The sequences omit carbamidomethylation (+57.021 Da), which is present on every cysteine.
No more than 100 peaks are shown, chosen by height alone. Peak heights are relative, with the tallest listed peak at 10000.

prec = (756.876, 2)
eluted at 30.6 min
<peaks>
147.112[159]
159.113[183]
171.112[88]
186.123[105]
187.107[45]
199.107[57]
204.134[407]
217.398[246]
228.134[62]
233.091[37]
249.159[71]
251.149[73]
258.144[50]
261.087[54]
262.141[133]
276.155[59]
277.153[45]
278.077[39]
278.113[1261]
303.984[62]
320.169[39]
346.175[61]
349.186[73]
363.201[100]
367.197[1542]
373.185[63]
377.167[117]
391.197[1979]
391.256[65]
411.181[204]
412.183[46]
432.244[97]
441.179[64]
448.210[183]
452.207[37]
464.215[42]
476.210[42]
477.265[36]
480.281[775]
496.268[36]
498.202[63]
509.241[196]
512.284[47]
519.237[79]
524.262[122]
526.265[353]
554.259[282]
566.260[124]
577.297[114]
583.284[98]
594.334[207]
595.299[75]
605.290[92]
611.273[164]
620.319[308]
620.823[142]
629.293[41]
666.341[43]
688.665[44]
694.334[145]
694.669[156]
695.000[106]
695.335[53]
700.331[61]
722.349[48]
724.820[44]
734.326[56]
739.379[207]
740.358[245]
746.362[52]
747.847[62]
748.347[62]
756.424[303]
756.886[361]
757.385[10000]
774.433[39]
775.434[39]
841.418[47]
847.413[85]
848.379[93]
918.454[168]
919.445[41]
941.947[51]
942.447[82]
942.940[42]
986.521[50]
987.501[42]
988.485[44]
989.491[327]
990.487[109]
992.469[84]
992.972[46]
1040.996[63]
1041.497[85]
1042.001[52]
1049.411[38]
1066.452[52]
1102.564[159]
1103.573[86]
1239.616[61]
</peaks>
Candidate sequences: {"LCHLAATAQDGVEK": "high"}
Mods: only the fixed ones; Calculated monoisotopic mass: 1511.7402 Da; Intensity explained: 10%; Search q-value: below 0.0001; Protein match: Golgin A2 (GOLGA2, A0A3Q1LTM9); Neutral mass: 1511.737 Da; Residues whose order the peaks leave open: A8-D10, G11-V12
Identified fragments:
* 147.112 = y1
* 258.144 = y2-H2O
* 276.155 = y2
* 411.181 = b3
* 412.183 = b3 M+1
* 432.244 = y4
* 496.268 = a4
* 524.262 = b4
* 577.297 = b5-H2O
* 595.299 = b5
* 620.319 = y12^2
* 620.823 = y12^2 M+1
* 666.341 = b6
* 700.331 = y13^2
* 746.362 = y7
* 847.413 = y8
* 918.454 = y9
* 989.491 = y10
* 990.487 = y10 M+1
* 1102.564 = y11
* 1103.573 = y11 M+1
* 1239.616 = y12

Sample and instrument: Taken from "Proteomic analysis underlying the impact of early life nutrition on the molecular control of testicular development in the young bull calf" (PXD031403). The sample under study is from Bos taurus. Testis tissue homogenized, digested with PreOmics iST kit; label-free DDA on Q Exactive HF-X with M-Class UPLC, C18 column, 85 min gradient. Recorded for this sample: material: testes parenchyma. Enzyme used for proteolysis: trypsin. The spectra were recorded with HCD fragmentation.